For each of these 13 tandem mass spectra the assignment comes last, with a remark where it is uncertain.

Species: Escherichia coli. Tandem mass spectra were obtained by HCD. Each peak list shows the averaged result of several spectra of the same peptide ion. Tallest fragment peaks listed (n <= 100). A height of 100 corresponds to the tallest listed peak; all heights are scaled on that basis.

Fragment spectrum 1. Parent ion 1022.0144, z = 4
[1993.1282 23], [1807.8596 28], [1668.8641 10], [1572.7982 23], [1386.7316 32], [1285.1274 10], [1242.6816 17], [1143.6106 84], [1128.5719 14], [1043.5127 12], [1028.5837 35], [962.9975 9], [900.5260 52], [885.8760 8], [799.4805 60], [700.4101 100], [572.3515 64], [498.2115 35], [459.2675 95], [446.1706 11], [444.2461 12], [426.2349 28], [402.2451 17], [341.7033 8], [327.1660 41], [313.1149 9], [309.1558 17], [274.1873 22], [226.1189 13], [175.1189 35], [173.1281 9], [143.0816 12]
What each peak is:
internal-AA 143.0816
y1 175.1189
y2 274.1873
y3 402.2451
internal-C(cam)AVD 446.1706
y4 459.2675
y5 572.3515
y6 700.4101
y7 799.4805
y8 900.5260
y9 1028.5837
y33+++ 1128.5719
y10 1143.6106
y11 1242.6816
y13 1386.7316
y15 1572.7982
Shortlist:
#1 LADTTTVNGGTVHFKGEVVNAAC(cam)AVDAGSVDQTVQLGQVR, 0.90
Modifications: carbamidomethylation on C23; Molecular formula: C172H282N52O61S; Stretches of unproven order: L1-V7, N8-V25, D26-A27, G28-S29

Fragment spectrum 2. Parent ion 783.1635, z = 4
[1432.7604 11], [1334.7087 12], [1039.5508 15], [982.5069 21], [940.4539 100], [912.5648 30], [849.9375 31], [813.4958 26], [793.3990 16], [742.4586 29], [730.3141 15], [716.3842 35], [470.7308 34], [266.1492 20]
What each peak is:
internal-PPA 266.1492
y8++ 470.7308
y13++ 716.3842
y6 730.3141
b15++ 793.3990
b16++ 849.9375
y8 940.4539
b19++ 982.5069
y12 1334.7087
Shortlist:
#1 KKEGMELTQGPVTGELPPALLPIEEHGMK, 0.60
#2 something unlisted, 0.40

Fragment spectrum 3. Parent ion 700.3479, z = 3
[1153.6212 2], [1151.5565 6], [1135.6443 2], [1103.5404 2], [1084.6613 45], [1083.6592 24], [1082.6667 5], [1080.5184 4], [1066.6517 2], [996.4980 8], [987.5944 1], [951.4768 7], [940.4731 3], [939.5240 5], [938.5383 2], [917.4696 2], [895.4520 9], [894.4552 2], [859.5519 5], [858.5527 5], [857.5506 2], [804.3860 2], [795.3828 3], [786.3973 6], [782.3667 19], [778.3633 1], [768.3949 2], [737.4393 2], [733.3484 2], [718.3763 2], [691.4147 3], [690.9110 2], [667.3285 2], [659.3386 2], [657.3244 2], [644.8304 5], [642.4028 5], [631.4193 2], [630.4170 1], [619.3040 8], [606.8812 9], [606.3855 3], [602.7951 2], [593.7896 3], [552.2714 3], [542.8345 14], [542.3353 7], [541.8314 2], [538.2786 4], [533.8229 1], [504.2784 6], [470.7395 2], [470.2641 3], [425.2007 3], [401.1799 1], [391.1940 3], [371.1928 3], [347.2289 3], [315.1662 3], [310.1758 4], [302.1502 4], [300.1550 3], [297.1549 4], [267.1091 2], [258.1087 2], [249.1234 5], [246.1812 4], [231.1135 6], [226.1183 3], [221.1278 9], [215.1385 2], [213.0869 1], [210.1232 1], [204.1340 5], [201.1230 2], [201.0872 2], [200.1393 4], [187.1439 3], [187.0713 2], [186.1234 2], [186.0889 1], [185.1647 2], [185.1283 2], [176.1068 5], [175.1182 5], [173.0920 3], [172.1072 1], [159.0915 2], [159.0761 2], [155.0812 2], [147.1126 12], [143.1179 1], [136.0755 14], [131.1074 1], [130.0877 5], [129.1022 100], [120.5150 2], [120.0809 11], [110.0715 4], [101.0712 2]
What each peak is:
Imm-Y 136.0755
y1 175.1182
y3 391.1940
b9++ 470.7395
y4 504.2784
b5 542.3353
b10++ 552.2714
b11-H2O++ 593.7896
b11++ 602.7951
y5 619.3040
y11++ 657.3244
b12++ 659.3386
b7-H2O 768.3949
y6 782.3667
b7 786.3973
y7 895.4520
b9 940.4731
y8 996.4980
b10 1103.5404
Shortlist:
#1 KLKDGEDPGYTLYDLSER, 0.99
Modifications: none; Molecular formula: C92H143N23O33; Stretches of unproven order: K1-G5, E6-D7, P8-G9, S16-E17

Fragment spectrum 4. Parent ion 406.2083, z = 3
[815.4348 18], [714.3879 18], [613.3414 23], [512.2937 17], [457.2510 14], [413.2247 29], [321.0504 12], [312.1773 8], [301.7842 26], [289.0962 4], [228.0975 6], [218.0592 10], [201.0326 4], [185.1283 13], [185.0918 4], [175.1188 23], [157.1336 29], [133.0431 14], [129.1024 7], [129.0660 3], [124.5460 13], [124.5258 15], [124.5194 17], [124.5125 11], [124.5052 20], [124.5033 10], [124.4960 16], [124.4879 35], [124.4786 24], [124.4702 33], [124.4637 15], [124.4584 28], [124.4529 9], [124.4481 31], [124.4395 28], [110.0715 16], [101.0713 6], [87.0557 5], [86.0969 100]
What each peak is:
Imm-L/I 86.0969
internal-AG-CO 101.0713
Imm-H 110.0715
internal-AG 129.0660
Imm-C(cam) 133.0431
a2 157.1336
y1 175.1188
b2 185.1283
internal-GC(cam) 218.0592
internal-AGC(cam) 289.0962
y2 312.1773
y3 413.2247
y4 512.2937
y5 613.3414
y6 714.3879
y7 815.4348
Shortlist:
#1 LAGC(cam)TTTVTHR, 0.99
Modifications: carbamidomethylation on C4; Molecular formula: C49H85N17O17S; Stretches of unproven order: L1-A2, G3-C4

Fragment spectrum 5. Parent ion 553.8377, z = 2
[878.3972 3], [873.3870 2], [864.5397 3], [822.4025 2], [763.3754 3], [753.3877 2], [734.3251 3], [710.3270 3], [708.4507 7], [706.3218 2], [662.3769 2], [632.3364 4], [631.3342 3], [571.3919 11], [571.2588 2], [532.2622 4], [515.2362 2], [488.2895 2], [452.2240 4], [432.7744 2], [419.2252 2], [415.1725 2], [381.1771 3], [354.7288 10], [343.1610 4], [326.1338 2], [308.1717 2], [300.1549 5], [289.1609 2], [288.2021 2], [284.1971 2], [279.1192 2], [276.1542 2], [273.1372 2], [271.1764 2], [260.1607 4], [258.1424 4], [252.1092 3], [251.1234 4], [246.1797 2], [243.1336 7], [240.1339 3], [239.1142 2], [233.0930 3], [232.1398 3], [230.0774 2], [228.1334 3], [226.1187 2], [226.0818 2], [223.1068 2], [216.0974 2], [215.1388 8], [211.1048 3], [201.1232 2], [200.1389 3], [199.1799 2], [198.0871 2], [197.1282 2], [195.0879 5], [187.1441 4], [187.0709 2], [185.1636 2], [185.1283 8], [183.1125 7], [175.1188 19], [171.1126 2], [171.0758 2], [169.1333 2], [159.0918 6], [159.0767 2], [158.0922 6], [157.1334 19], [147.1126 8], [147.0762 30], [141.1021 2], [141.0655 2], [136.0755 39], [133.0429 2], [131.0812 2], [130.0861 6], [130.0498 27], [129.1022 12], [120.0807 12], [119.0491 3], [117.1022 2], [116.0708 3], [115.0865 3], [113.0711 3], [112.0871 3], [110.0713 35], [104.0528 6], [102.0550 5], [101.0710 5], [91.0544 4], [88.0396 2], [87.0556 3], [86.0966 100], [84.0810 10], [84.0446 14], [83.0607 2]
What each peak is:
Imm-E-H2O 84.0446
Imm-L/I 86.0966
Imm-E 102.0550
Imm-H 110.0713
Imm-R-NH3 112.0871
y1-NH3 158.0922
y1 175.1188
a2 215.1388
b2 243.1336
y2-NH3 271.1764
internal-GII 284.1971
y2 288.2021
b3 300.1549
internal-HGI 308.1717
y6++ 354.7288
y8++ 432.7744
y9-H2O++ 488.2895
y5 571.3919
y6 708.4507
y8 864.5397
Shortlist:
#1 LEGVHGIILR, 0.99
Modifications: none; Molecular formula: C50H87N15O13; Stretches of unproven order: L1-E2, G6-I8

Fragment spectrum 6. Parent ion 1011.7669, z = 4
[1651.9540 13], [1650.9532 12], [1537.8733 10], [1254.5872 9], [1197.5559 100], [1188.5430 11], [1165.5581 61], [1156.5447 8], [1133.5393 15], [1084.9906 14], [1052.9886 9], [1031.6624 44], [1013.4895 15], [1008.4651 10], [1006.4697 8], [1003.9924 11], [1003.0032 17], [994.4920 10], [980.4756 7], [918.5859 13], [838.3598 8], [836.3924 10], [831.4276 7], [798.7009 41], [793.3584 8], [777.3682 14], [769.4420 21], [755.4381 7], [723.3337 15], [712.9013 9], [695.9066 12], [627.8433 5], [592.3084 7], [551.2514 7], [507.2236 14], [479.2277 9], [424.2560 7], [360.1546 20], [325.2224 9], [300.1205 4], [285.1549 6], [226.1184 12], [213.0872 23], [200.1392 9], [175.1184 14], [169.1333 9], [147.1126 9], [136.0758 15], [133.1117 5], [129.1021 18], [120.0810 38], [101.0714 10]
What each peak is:
Imm-Q 101.0714
Imm-F 120.0810
y1-H2O 129.1021
y1 147.1126
y2-H2O 200.1392
internal-PD 213.0872
internal-PQ 226.1184
internal-NIG 285.1549
b3 325.2224
internal-PDF 360.1546
internal-PVLN 424.2560
internal-PDFF 507.2236
y5 551.2514
b13++ 695.9066
y7 723.3337
b14++ 769.4420
y22+++ 798.7009
y23+++ 836.3924
y8 838.3598
y10 1008.4651
b10 1031.6624
y20-CH4SO++ 1052.9886
y20++ 1084.9906
y22-CH4SO++ 1165.5581
y22-H2O++ 1188.5430
y22++ 1197.5559
b14 1537.8733
b15 1650.9532
b15 13C 1651.9540
Shortlist:
#1 KPVPVLNIGLPDFFIPQGTQEEM(ox)RAELGLDATGM(ox)EAK, 0.90
Modifications: oxidation on M23 and oxidation on M34; Molecular formula: C179H287N45O57S2; Stretches of unproven order: K1-V3, P4-L10, P11-F13, P16-Q17, G18-L27, G28-L29, A31-T32, G33-A36

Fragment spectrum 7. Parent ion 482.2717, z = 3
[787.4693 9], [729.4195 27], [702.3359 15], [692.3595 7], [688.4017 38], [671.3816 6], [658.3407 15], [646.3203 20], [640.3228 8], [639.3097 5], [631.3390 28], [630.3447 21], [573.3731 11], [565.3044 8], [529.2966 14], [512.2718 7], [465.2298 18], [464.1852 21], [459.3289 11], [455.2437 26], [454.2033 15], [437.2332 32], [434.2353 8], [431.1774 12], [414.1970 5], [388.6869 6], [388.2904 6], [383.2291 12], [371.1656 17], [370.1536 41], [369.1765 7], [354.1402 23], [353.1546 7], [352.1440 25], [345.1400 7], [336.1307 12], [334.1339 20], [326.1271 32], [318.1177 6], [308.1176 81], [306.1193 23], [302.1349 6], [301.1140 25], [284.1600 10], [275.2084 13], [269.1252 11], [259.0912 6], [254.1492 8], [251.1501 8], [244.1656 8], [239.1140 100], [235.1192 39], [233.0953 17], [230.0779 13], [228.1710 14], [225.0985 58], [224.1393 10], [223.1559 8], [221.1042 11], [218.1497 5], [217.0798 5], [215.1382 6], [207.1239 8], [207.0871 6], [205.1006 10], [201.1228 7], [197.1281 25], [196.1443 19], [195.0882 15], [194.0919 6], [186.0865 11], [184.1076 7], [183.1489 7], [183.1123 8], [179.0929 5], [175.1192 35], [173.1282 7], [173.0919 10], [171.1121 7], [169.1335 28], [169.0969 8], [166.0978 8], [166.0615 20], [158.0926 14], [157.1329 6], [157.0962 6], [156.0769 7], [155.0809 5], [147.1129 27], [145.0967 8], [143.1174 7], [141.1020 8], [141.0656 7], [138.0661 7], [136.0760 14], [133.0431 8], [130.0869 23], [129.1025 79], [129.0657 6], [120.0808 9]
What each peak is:
y1-H2O 129.1025
y1-NH3 130.0869
y1 147.1129
b2 228.1710
y2 275.2084
b4-NH3 383.2291
y3 388.2904
y4 459.3289
b5-NH3 512.2718
b5 529.2966
y5 573.3731
a6 630.3447
b6 658.3407
y6 688.4017
y7 787.4693
Shortlist:
#1 KVTAEEVN(deam)NALKK, 0.75
#2 KVTAEEVNN(deam)ALKK, 0.15
Localization is not certain.

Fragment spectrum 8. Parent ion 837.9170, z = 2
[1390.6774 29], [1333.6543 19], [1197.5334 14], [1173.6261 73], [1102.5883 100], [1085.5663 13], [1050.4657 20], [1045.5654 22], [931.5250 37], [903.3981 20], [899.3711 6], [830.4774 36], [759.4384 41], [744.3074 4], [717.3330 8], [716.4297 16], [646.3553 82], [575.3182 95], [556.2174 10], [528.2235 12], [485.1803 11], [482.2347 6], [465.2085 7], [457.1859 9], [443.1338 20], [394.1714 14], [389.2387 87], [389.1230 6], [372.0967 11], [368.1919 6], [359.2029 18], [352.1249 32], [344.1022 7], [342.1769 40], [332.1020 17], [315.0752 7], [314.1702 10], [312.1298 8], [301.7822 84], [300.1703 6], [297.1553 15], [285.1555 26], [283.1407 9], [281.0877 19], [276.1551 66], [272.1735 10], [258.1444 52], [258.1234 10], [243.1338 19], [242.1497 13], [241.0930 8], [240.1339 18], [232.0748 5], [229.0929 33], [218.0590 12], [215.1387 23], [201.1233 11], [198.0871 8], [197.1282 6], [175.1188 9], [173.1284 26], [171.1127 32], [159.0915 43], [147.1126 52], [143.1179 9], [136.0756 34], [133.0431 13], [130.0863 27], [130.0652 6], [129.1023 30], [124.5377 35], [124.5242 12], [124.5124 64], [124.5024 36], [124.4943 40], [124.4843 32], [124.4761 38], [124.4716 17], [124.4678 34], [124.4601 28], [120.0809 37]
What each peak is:
y1-H2O 129.1023
y1-NH3 130.0863
Imm-C(cam) 133.0431
a2 143.1179
y1 147.1126
Imm-W 159.0915
b2 171.1127
internal-LE-CO 215.1387
internal-GC(cam) 218.0590
internal-GNG 229.0929
internal-C(cam)A 232.0748
internal-LE 243.1338
internal-AW 258.1234
y2-H2O 258.1444
internal-WL-CO 272.1735
y2 276.1551
b3 285.1555
internal-WL 300.1703
internal-NGC(cam) 332.1020
b4 342.1769
internal-GNGC(cam) 389.1230
y3 389.2387
b5-NH3 485.1803
b6-NH3 556.2174
y4 575.3182
y5 646.3553
b8 744.3074
y6 759.4384
y7 830.4774
b10-NH3 899.3711
y8 931.5250
y9 1045.5654
y10-NH3 1085.5663
y10 1102.5883
y11 1173.6261
y12 1333.6543
y13 1390.6774
Shortlist:
#1 LGNGC(cam)AGNTALAWLEK, 0.99
Modifications: carbamidomethylation on C5; Molecular formula: C72H115N21O23S; Stretches of unproven order: L1-G2

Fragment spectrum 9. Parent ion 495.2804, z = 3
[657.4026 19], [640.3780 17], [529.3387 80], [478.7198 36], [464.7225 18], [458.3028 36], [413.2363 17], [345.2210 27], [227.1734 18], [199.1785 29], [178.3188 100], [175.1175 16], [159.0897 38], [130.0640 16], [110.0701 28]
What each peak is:
Imm-W 159.0897
y1 175.1175
a2 199.1785
b2 227.1734
y3 345.2210
b4 413.2363
y4 458.3028
y5 529.3387
y6-NH3 640.3780
y6 657.4026
Shortlist:
#1 LLADIDWQALVAR, 0.99
Modifications: none; Molecular formula: C68H110N18O19; Stretches of unproven order: A3-D4, I5-W7, V11-A12

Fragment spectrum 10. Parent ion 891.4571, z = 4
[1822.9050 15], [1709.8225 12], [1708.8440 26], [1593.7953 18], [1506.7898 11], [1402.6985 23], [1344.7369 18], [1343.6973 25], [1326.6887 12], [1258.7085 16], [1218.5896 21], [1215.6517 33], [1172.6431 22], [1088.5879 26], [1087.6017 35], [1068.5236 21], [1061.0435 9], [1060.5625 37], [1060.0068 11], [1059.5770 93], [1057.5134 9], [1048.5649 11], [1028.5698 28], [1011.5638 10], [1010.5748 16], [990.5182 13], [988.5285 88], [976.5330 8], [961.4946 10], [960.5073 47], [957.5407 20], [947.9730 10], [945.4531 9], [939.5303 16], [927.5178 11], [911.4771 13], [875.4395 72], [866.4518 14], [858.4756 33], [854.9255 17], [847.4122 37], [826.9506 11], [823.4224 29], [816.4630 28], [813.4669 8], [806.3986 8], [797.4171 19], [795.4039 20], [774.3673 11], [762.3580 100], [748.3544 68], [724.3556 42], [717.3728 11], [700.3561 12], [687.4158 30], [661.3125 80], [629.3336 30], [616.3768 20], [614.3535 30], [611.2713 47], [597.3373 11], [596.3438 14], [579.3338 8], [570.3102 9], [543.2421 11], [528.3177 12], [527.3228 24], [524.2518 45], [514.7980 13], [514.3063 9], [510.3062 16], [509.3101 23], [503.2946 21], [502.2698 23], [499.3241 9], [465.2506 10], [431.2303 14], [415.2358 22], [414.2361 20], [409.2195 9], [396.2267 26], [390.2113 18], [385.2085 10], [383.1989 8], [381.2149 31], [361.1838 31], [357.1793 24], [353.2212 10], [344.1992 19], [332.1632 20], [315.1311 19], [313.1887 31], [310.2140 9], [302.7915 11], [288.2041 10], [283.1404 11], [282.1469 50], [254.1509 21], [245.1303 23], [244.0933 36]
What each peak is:
internal-PF 245.1303
b3 313.1887
internal-SPF 332.1632
internal-PFV 344.1992
internal-AVDA 357.1793
y3 361.1838
internal-VAVD 385.2085
b4-H2O 396.2267
b4 414.2361
internal-PFVA 415.2358
internal-SPFV 431.2303
a5 499.3241
b5-H2O 509.3101
b5-NH3 510.3062
internal-PFVAV 514.3063
y4 524.2518
b5 527.3228
b5 13C 528.3177
b6-H2O 596.3438
b6-NH3 597.3373
b6 614.3535
internal-PFVAVD 629.3336
y5 661.3125
y6 762.3580
y13++ 797.4171
y14++ 854.9255
b8 858.4756
y7 875.4395
y15++ 911.4771
b9-H2O 939.5303
b9 957.5407
y8 988.5285
b10-H2O 1010.5748
b10-NH3 1011.5638
b10 1028.5698
y18-H2O++ 1060.0068
y9 1087.6017
y9 13C 1088.5879
y10 1215.6517
y21++ 1218.5896
y11-NH3 1326.6887
y11 1343.6973
y12 1506.7898
y13 1593.7953
y14 1708.8440
y14 13C 1709.8225
Shortlist:
#1 LAQTLSPFVAVDALN(deam)EALDSYQQVLLTHYGER, 0.99
Modifications: deamidation on N15; Molecular formula: C160H248N40O52; Stretches of unproven order: L1-Q3, P7-F8, D12-A17, G30-R32

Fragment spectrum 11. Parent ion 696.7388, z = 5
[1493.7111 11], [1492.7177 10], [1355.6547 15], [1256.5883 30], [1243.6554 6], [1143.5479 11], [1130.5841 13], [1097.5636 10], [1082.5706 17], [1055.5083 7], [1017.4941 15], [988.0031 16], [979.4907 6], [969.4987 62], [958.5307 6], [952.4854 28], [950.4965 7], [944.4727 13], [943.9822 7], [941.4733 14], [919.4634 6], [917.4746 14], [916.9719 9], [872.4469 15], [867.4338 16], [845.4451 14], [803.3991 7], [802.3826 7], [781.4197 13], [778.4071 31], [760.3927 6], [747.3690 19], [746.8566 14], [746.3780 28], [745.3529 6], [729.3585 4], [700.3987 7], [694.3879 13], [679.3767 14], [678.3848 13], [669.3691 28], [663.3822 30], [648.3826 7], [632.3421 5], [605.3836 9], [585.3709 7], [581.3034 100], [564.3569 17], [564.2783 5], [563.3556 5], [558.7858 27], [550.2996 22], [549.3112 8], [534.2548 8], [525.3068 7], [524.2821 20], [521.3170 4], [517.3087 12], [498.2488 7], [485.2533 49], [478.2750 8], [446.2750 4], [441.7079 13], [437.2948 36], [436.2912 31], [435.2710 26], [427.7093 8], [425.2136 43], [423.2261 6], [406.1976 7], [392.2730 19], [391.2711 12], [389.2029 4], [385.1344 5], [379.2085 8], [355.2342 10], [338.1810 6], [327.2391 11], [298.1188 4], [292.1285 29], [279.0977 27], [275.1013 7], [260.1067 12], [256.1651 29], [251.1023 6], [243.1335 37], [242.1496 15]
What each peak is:
b2 243.1335
y2 338.1810
internal-PDN(deam)G 385.1344
b3 406.1976
y3 425.2136
y4 524.2821
b4 534.2548
y5-NH3 564.2783
y5 581.3034
y6 694.3879
y7 781.4197
y18++ 969.4987
y10 1082.5706
Shortlist:
#1 LEYQWTNNIGDAHTIGTRPDN(deam)GMLSLGVSYR, 0.85
#2 something unlisted, 0.15
Modifications: deamidation on N21; Molecular formula: C151H231N43O50S; Stretches of unproven order: L1-E2, W5-H13, T14-N21, G22-L24, Y30-R31

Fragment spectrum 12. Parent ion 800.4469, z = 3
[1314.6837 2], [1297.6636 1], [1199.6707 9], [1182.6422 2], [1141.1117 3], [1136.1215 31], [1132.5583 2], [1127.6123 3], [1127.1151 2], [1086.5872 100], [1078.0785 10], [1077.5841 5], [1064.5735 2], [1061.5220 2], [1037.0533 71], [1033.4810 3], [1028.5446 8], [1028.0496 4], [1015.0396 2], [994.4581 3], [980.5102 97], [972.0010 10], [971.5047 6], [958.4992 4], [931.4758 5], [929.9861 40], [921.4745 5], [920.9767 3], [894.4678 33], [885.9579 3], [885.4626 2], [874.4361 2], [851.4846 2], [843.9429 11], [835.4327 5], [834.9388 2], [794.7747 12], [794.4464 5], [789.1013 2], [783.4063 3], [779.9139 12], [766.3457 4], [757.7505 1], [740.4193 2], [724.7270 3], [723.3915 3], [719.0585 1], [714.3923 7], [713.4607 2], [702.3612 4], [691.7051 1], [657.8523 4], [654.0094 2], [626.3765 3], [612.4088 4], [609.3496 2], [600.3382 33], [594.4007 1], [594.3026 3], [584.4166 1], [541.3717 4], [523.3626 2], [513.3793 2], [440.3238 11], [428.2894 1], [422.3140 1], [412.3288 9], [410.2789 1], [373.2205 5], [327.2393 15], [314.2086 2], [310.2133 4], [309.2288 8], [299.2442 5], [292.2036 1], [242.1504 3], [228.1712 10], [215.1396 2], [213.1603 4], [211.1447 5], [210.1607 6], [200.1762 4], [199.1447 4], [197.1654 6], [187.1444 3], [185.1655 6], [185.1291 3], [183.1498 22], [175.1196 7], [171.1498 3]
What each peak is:
internal-VV-CO 171.1498
y1 175.1196
internal-VI-CO 185.1655
internal-IT-CO 187.1444
internal-VV 199.1447
a2 200.1762
b2-H2O 210.1607
b2-NH3 211.1447
internal-VI 213.1603
internal-IT 215.1396
b2 228.1712
a3 299.2442
b3-H2O 309.2288
b3-NH3 310.2133
internal-VIT 314.2086
b3 327.2393
y3 373.2205
a4 412.3288
b4-H2O 422.3140
b4 440.3238
a5 513.3793
b5-H2O 523.3626
b5 541.3717
a6 584.4166
b6-H2O 594.4007
y10++ 600.3382
y5-NH3 609.3496
b6 612.4088
y5 626.3765
y11++ 657.8523
y18+++ 691.7051
b7 713.4607
y12++ 714.3923
y6-NH3 723.3915
y19+++ 724.7270
y6 740.4193
y20+++ 757.7505
y13++ 779.9139
prec-H2O+++ 794.4464
prec-NH3+++ 794.7747
y14-H2O++ 834.9388
y14-NH3++ 835.4327
y14++ 843.9429
y7-NH3 851.4846
y15-H2O++ 885.4626
y15-NH3++ 885.9579
y15++ 894.4678
y16-H2O++ 920.9767
y16-NH3++ 921.4745
y16++ 929.9861
y17-H2O++ 971.5047
y17-NH3++ 972.0010
y17++ 980.5102
y18-H2O++ 1028.0496
y18-NH3++ 1028.5446
y18++ 1037.0533
y19-H2O++ 1077.5841
y19-NH3++ 1078.0785
y19++ 1086.5872
y20-H2O++ 1127.1151
y20-NH3++ 1127.6123
y20++ 1136.1215
y10 1199.6707
y11-NH3 1297.6636
Shortlist:
#1 KVVITATQMLDSMIKNPRPTR, 0.99
Modifications: none; Molecular formula: C103H183N31O30S2; Stretches of unproven order: S12-K15, P17-R18, P19-T20

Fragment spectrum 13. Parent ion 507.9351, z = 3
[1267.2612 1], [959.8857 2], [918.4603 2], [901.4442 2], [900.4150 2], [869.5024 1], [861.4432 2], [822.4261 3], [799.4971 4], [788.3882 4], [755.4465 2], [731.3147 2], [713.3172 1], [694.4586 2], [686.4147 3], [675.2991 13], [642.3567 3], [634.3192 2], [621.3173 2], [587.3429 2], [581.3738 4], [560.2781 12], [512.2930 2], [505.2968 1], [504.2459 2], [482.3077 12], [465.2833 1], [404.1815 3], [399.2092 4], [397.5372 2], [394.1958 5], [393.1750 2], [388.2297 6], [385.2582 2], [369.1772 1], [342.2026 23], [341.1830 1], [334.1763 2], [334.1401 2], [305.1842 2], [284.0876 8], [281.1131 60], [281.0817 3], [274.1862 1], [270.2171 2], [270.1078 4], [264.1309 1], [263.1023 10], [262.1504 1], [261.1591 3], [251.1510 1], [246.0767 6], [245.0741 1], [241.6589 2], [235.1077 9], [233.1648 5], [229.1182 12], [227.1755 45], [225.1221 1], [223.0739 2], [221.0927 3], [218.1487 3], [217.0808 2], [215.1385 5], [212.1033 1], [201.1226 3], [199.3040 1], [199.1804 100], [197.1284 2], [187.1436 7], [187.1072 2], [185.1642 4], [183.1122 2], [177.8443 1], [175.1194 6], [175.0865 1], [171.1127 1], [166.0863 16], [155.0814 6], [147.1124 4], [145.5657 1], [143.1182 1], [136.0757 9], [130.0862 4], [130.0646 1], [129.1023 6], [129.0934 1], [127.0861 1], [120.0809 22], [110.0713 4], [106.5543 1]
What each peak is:
Imm-Y 136.0757
a2 143.1182
b2 171.1127
y1 175.1194
y2 274.1862
y3 388.2297
y5 560.2781
b6 621.3173
y6 675.2991
y7 788.3882
Shortlist:
#1 LGVSTYLLDGDNVR, 0.90
Modifications: none; Molecular formula: C66H108N18O23; Stretches of unproven order: L1-G2, V3-Y6, G10-D11